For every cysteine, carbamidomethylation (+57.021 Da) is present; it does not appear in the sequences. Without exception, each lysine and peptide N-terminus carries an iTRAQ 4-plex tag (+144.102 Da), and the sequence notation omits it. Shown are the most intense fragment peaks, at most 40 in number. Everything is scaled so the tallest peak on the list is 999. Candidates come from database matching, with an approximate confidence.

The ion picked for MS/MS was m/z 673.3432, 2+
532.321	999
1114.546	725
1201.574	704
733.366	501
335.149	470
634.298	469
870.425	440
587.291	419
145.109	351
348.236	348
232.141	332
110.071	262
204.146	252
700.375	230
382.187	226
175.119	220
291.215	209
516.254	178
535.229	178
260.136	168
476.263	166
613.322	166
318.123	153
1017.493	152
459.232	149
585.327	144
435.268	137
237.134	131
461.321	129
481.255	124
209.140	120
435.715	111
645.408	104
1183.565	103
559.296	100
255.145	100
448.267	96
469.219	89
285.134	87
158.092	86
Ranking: {"SPFHVVAECR": "almost certain, 99%"}
Share of listed intensity explained: 59%
Bond coverage: 8 of 9
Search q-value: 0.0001
Precursor neutral mass: 1344.672 Da
Cleavage: one end was not made by the enzyme
Fragment ions: y1 = 175.12, y2 = 335.15, y4 = 535.23, y5 = 634.30, y6 = 733.37, y7 = 870.43, y7^2+ = 435.72, y8 = 1017.49, y9 = 1114.55, b1 = 232.14, b3 = 476.26, b4 = 613.32, y1-17 = 158.09, y2-17 = 318.12, a1 = 204.15, a3 = 448.27, a4 = 585.33, internal HV-28 = 209.14, internal HV = 237.13, internal FH = 285.13, internal PFH = 382.19, internal PFHV = 481.26, Imm-H = 110.07, intact tag = 145.11

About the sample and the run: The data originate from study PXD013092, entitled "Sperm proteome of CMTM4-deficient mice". The sample originates from Mus musculus. Recorded for this sample: material: sperm; itraq mix: Cmtm4 knockout and wild type. The protease used was trypsin. Recorded on Q Exactive.